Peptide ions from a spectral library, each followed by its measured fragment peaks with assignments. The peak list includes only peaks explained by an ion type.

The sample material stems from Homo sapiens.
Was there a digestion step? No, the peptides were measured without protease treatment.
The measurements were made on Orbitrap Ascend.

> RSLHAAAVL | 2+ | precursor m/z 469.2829
110.0713	3	immonium H
132.1019	2	y1
143.1179	2	internal AV-CO
171.1129	2	internal AV
173.1289	2	internal SL-CO
201.1233	2	internal SL
231.1706	3	y2
357.2240	2	b3
494.2829	22	b4
565.3227	24	b5
608.3636	1	a6
636.3573	58	b6
679.4020	4	a7
707.3947	100	b7
778.4683	13	a8
806.4657	9	b8
937.5519	8	parent
Probability: 99%

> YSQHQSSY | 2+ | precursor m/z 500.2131
110.0714	7	immonium H
136.0759	100	immonium Y
147.0767	4	internal SS-CO
175.0719	3	internal SS
182.0815	39	y1
223.1080	24	a2
251.1024	8	b2
266.1255	10	internal QH
269.1134	21	y2
322.6439	2	b5++
335.1474	5	internal SQH-H2O
353.1584	7	internal SQH
394.1860	2	internal QHQ
466.1964	2	y4-H2O
481.2163	10	internal SQHQ
484.2044	2	y4
488.2266	5	a4
516.2219	8	b4
603.2575	2	y5-H2O
621.2640	10	y5
626.2707	2	b5-H2O
627.2546	2	b5-NH3
644.2797	17	b5
713.3003	17	b6-H2O
731.3116	23	b6
749.3257	4	y6
790.3495	8	a7
800.3326	27	b7-H2O
818.3434	19	b7
819.3339	11	y7-NH3
836.3553	37	y7
Probability: 99%

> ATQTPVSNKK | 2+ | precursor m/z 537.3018
129.1024	7	y1-H2O
130.0866	3	y1-NH3
145.0975	5	a2
147.1134	4	y1
155.0821	6	b2-H2O
173.0925	5	b2
202.1191	3	internal TQ-CO
230.1140	7	internal TQ
275.2088	2	y2
283.1408	8	b3-H2O
301.1508	3	b3
313.1512	2	internal TQT-H2O
330.1772	2	internal SNK
331.1625	2	internal TQT
336.7066	3	y6++
384.1888	4	b4-H2O
389.2500	3	y3
402.1993	9	b4
442.2533	9	y8-H2O++
476.2840	9	y4
526.3000	5	internal PVSNK
575.3536	2	y5
654.3969	3	y6-H2O
655.3854	3	y6-NH3
672.4047	83	y6
755.4425	2	y7-H2O
773.4534	43	y7
884.4876	41	y8-NH3
901.5126	26	y8
984.5480	8	y9-H2O
1002.5568	9	y9
1073.5996	100	parent
Probability: 99%

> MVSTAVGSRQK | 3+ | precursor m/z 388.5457
129.1025	49	y1-H2O
130.0862	21	y1-NH3
147.1132	16	y1
203.1215	75	a2
242.1140	35	internal STA-H2O
258.1447	4	y2-NH3
260.1240	5	internal STA
337.7024	10	y6++
414.7388	6	y8-H2O++
423.7429	11	y8++
458.2559	5	y9-H2O++
516.7941	9	y10++
558.2993	10	y5-NH3
575.3269	100	y5
674.3951	62	y6
745.4324	65	y7
933.5160	64	y9
Probability: 99%